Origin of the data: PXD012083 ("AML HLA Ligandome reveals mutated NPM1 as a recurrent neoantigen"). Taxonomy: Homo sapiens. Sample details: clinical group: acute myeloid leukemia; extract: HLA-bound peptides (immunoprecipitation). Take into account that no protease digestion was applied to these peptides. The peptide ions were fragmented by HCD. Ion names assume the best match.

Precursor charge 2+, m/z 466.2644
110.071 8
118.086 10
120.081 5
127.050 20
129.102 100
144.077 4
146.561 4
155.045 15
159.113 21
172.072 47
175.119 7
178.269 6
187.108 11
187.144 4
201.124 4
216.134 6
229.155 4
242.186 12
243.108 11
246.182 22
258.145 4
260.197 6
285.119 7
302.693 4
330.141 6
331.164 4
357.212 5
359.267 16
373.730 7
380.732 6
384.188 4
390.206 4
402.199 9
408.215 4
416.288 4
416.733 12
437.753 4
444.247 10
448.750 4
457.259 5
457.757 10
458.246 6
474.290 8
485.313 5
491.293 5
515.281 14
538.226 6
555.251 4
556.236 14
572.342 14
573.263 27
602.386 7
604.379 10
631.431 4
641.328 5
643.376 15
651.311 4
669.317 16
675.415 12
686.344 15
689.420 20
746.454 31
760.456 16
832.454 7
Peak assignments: b2 at 172.07 | b6 at 573.26 | y2 at 246.18 | y6 at 689.42 | y7 at 760.46 | b7-NH3 at 669.32 | y3 at 359.27 | b7 at 686.34 | b2-NH3 at 155.05 | b6-NH3 at 556.24 | int LK at 242.19 | b3 at 243.11 | y1 at 118.09 | precursor-NH3 2+ at 457.76 | int SKDL at 444.25 | int ASKD at 402.20 | y4 at 474.29 | y5 at 602.39 | int SK at 216.13 | y7 2+ at 380.73 | b4 at 330.14 | int KDL at 357.21 | precursor-H2O 2+ at 457.26 | a2 at 144.08 | y2-NH3 at 229.16 | b6-H2O at 555.25 | int SKD at 331.16 | y8 2+ at 437.75
Best candidate: GNASKDLKV
Conf.: confident
Calculated monoisotopic mass: 930.5134 Da | Precursor error: +0.9 ppm | Intensity explained: 46% | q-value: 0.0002 | Precursor neutral mass: 930.514 Da | Order taken from the database: none